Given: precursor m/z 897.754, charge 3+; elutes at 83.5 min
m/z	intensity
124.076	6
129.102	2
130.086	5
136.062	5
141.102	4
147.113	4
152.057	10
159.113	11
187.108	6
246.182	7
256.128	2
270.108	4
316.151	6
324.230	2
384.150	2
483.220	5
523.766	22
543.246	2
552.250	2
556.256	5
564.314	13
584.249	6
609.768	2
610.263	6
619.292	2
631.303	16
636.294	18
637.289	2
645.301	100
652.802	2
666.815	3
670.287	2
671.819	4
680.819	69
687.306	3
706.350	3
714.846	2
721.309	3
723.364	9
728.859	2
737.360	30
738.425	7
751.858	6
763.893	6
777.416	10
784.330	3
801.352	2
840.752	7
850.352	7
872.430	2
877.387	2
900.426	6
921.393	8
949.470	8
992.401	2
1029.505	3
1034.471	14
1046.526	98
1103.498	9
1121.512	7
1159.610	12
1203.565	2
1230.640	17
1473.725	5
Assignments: y1 +K = 147.11, y16^2 = 645.30, y17^2 +A = 680.82, y23^2 = 900.43, b10 = 949.47, y1-18 = 129.10, y1-17 = 130.09, y16-18^2 = 636.29, y17-18^2 = 671.82, b12-17 = 1103.50, b12-17^2 = 552.25
Putative peptide: LC(cam)GPRPGPGGGNGGPAGGGHGNPPGGGGSGPK [60%]

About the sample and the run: The sample was obtained from Homo sapiens. Experimental condition: strain: Nalm-6; material: leukaemia cells isolated from co-culture; health: acute lymphoblastic leukaemia; medium: RPMI 1640 with 10% FBS; extract: phosphopeptides (TiO2 enrichment). The proteins underwent trypsin digestion. Recorded on Q Exactive.